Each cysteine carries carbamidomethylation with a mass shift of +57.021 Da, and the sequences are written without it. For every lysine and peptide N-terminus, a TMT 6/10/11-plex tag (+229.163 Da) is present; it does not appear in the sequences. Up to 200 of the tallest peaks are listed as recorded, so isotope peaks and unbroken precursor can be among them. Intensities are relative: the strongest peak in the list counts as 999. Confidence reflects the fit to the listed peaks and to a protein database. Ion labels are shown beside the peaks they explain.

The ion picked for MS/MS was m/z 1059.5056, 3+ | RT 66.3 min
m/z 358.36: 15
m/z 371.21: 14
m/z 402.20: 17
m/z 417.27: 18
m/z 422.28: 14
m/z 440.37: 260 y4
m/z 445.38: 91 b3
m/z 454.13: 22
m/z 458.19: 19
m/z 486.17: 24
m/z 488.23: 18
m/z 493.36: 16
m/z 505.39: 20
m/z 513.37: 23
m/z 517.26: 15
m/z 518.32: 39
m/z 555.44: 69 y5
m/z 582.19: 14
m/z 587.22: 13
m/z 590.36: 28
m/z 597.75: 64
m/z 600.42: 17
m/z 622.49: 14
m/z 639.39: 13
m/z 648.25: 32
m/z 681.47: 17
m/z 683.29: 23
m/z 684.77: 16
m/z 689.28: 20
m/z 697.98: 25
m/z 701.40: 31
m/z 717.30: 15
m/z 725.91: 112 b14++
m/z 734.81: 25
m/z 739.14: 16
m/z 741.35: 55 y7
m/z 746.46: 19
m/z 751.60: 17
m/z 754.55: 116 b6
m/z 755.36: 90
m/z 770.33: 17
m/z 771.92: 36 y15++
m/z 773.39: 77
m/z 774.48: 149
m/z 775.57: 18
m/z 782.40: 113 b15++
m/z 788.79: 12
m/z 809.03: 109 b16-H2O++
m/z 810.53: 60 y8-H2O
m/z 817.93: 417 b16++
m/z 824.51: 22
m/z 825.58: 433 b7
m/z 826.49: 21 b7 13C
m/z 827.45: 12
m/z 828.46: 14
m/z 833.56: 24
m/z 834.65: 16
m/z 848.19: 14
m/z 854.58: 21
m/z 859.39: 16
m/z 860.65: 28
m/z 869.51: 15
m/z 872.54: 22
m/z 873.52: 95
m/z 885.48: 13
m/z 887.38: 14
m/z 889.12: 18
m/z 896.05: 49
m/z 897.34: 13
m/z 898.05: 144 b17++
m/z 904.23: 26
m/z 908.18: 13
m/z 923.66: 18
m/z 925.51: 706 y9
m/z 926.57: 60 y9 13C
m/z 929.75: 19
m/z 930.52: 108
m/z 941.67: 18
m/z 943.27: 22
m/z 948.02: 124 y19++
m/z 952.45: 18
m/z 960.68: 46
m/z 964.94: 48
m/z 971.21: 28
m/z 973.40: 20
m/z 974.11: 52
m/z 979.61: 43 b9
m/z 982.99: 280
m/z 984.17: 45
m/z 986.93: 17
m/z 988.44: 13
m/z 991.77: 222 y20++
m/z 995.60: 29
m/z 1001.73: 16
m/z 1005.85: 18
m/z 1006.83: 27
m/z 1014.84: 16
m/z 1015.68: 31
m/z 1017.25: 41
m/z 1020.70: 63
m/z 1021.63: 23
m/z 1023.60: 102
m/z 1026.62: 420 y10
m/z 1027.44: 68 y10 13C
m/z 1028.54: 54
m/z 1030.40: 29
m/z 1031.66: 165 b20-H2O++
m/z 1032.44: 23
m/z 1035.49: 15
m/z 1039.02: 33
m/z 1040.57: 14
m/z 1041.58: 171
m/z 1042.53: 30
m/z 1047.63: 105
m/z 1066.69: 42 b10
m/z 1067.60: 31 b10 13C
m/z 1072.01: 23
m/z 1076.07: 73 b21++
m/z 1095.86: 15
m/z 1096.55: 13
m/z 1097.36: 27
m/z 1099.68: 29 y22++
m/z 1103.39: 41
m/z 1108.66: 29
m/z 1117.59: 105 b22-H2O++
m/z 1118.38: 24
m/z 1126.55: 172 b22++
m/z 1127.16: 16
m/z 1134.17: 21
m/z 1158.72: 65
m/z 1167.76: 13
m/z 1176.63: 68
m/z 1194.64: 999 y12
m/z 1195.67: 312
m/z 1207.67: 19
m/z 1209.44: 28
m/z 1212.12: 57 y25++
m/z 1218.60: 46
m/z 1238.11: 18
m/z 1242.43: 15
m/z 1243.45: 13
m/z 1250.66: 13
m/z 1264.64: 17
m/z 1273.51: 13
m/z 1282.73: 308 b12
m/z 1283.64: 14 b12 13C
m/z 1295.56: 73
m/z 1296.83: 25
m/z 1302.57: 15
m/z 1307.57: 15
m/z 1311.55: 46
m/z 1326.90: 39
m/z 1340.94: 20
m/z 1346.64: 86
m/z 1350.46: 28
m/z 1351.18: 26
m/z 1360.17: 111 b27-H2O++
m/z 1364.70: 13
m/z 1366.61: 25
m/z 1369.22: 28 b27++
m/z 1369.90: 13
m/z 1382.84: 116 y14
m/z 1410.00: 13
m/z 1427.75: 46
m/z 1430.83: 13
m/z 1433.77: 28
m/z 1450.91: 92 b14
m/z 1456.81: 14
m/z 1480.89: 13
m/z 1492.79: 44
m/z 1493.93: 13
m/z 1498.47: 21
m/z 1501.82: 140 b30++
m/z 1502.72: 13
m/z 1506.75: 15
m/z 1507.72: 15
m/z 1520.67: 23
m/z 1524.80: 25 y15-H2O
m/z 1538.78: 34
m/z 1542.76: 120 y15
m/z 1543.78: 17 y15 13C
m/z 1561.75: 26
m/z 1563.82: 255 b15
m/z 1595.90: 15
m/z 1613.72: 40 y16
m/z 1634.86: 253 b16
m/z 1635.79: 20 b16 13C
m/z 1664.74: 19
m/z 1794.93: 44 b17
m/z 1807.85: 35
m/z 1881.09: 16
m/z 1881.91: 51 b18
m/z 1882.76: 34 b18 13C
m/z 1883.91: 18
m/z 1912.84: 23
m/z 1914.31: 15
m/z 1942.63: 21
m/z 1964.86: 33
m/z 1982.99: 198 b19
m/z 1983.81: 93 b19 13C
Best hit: AGSPPDAPGSESPALACSTPATPSGEDPPAR [confident, 99%]
Molecular formula: C130[13C]4H211N36[15N]O50S
Precursor error: +0.6 ppm
Bond coverage: 19 of 30
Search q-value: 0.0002
Neutral mass: 3175.495 Da
Residues whose order the peaks leave open: A1-S3, P4-D6, P8-G9, P13-A14, P20-A21, P23-S24, G25-E26, P28-A30

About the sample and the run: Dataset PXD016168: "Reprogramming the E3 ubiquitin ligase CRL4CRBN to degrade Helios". The biological material was derived from Homo sapiens. Sample details: run type: fraction series; strain: Jurkat; material: cells; health: T-cell acute lymphoblastic leukemia cell line; time: 4 hours; tmt channels: vehicle (DMSO) x3, ALV1 1 µM, ALV2 1 µM; fraction: 16. enzyme=trypsin. Tandem mass spectra were obtained on Orbitrap Fusion Lumos by means of CID fragmentation. Fragment masses are of low resolution, good to about 0.5 m/z.